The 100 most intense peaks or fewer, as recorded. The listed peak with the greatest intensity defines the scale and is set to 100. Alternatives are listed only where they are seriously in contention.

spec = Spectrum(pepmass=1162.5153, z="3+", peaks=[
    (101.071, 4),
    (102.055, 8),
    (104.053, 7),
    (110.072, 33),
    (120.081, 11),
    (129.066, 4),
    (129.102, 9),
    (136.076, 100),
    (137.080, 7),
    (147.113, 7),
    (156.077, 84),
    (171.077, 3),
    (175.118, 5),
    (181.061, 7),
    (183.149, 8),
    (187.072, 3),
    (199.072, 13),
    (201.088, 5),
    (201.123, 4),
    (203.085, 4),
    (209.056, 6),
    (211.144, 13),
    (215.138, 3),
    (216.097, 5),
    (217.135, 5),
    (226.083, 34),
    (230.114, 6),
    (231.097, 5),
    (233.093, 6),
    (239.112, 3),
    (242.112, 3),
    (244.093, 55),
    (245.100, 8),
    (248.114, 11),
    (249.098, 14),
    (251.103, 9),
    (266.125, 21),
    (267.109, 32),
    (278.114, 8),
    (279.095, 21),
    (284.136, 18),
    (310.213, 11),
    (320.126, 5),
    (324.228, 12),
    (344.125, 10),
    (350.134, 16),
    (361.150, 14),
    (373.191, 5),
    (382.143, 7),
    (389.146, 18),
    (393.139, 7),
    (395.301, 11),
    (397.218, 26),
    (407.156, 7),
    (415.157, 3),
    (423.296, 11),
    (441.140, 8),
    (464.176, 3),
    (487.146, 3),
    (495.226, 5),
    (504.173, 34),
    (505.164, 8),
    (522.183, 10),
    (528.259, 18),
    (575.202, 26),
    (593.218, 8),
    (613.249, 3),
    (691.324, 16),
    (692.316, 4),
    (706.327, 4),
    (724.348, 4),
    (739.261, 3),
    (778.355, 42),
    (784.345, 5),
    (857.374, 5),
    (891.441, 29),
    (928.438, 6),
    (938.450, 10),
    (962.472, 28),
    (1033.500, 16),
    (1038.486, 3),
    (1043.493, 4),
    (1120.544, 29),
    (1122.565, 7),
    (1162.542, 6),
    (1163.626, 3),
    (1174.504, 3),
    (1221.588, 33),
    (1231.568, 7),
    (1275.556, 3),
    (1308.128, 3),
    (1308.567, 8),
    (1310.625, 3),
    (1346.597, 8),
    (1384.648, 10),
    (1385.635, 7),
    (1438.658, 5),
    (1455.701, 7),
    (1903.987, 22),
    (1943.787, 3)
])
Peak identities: Imm-Y (136.076); y1 (156.077); b2 (244.093); y6 (778.355); b4-18 (504.173); b2-18 (226.083); Imm-H (110.072); y11 (1221.588); y2-17 (267.109); y7 (891.441); y10 (1120.544); y8 (962.472); y3 (397.218); b5-18 (575.202); y2-18 (266.125); int YD (279.095); y2 (284.136); y4 (528.259); b3-18 (389.146); int YDA (350.134); y5 (691.324); y9 (1033.500); Imm-F (120.081); y12 (1384.648); b4 (522.183); int SY (251.103); a1 (102.055); b4-17 (505.164); b2 M+1 (245.100); int NY (278.114); b5 (593.218); b3 (407.156); int SYM (382.143); y13 (1455.701); Imm-Y M+1 (137.080); int NYD (393.139); Imm-M (104.053); int SAA (230.114); int TM (233.093); int LSYM (495.226); y13-17 (1438.658); int MLQ (373.191); int DGF (320.126); a2 (216.097); Imm-Q (101.071); int LS (201.123); int MA (203.085); int TH (239.112); int IT (215.138); b6-17 (739.261); y24^2+ (1308.128); b21-18^2+ (1174.504); int NYDA (464.176); int DA (187.072)
Interpretation: ENYDAYDGFVITHGTDTMAYTSAALSYMLQH (near certain, 99%)
Modifications: none | Monoisotopic mass: 3484.5228 Da | Bond coverage: 18 of 30 | Protein match: L-asparaginase 1 (ansA, P26900) | Location: 71-101 | Observed mass: 3484.524 Da | Order taken from the database: E1-N2, Y6-D7, G8-M18

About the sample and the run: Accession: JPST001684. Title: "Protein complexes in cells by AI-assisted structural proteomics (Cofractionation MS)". The sample is from Bacillus subtilis subsp. subtilis str. 168. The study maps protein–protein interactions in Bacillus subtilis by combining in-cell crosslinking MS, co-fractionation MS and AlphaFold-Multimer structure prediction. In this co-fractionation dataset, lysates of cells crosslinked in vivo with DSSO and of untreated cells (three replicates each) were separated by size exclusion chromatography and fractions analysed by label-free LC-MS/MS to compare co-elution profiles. Sample conditions: strain: 168. Enzyme used for proteolysis: trypsin. Spectrometer: Q Exactive.